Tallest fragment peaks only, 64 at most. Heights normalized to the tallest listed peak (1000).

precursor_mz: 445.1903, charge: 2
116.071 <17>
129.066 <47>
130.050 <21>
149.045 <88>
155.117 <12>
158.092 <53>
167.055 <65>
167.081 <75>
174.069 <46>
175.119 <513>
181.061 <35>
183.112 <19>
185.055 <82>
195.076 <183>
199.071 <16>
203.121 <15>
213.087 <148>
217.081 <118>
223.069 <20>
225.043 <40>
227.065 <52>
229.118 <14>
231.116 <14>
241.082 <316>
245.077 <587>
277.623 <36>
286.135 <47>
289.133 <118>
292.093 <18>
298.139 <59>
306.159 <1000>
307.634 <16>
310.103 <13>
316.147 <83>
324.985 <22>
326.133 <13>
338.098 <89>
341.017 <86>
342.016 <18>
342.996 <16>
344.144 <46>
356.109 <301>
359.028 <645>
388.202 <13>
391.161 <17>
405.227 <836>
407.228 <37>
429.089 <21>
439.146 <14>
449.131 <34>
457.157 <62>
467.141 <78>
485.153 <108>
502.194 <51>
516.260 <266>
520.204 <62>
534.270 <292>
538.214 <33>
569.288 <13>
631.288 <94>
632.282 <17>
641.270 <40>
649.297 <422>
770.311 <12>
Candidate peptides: {"(-17.03)-QEDEVMR": "secure, 99%"}
Formula: C35H56N10O15S; Cleavages seen: 5 of 6; Observed mass: 888.366 Da
Peak identities:
y1: 175.119
y2: 306.159
y3: 405.227
y4: 534.270
y5: 649.297
b2: 241.082
b3: 356.109
b4: 485.153
y1-NH3: 158.092
y2-NH3: 289.133
y3-NH3: 388.202
y4-H2O: 516.260
y5-H2O: 631.288
y5-H2O++: 316.147
b2-H2O: 223.069
b3-H2O: 338.098
b4-H2O: 467.141
a2: 213.087
a4: 457.157
int. VM-CO: 203.121
int. ED-CO: 217.081
int. ED-H2O: 227.065
int. EV: 229.118
int. VM: 231.116
int. ED: 245.077
int. DEV-H2O: 326.133
int. DEV: 344.144

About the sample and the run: Sample organism: Homo sapiens. The enzyme used for digestion was trypsin. For these spectra the fragmentation method was HCD.